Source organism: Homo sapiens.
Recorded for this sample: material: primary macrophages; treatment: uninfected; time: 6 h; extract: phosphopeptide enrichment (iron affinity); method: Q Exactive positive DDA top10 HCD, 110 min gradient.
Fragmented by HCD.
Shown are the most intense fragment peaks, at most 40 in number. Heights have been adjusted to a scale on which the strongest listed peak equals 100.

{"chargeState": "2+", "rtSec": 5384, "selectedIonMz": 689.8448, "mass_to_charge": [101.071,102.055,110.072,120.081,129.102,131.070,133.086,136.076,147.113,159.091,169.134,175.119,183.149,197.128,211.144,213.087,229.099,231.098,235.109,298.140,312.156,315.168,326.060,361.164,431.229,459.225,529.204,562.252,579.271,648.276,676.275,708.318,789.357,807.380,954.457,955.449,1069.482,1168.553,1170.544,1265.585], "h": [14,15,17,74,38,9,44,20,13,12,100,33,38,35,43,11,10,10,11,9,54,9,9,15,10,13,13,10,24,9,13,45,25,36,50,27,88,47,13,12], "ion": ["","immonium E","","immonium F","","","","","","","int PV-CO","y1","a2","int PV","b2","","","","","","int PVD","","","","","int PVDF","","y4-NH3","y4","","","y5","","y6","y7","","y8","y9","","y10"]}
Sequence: LPVDFVEC(cam)LMR
ID confidence: almost certain, 99%
Mods: carbamidomethylation on C8; Chemical formula: C61H99N15O17S2; Theoretical neutral mass: 1377.6785 Da; Mass error: -2.5 ppm; Precursor neutral mass: 1377.675 Da; Order taken from the database: C8-M10